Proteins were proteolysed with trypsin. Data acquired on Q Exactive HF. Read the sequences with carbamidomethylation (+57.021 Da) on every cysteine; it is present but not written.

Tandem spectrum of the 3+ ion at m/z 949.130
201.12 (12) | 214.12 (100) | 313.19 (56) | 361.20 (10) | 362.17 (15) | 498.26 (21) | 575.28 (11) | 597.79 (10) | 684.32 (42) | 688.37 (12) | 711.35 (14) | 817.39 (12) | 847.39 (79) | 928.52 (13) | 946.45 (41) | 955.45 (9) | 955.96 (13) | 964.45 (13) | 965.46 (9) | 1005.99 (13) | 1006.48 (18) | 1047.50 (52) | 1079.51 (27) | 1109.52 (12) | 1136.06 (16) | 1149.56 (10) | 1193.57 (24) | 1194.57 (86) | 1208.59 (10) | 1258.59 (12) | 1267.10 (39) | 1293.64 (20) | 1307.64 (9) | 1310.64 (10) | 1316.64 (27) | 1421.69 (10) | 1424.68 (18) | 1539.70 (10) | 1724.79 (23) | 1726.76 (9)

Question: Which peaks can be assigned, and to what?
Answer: y2 +WR at 361.20; y3 +H at 498.26; y5 +GE at 684.32; y6 +Y at 847.39; y7 +V at 946.45; y8 +T at 1047.50; y9 +F at 1194.57; y9²⁺ at 597.79; y10 +V at 1293.64; y11 +M at 1424.68; y12 +D at 1539.70; y14 +GQ at 1724.79; y16²⁺ +GK at 955.45; y17²⁺ +T at 1005.99; y18²⁺ +F at 1079.51; y19²⁺ +I at 1136.06; y20²⁺ +D at 1193.57; y21²⁺ +F at 1267.10; y22²⁺ +V at 1316.64; b2 +NV at 214.12; b3 +V at 313.19; b5 +FD at 575.28; b6 +I at 688.37; b13 at 1421.69; b13²⁺ at 711.35; y21-NH3²⁺ at 1258.59; y22-H2O²⁺ at 1307.64; b15-H2O²⁺ at 817.39; int. TV at 201.12; y16²⁺+i at 955.96

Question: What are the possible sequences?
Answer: NVVFDIFTGKGQDMVFTVYGEHWR 99%

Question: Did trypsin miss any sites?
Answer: Cleavage did not occur after K10; the total is 1.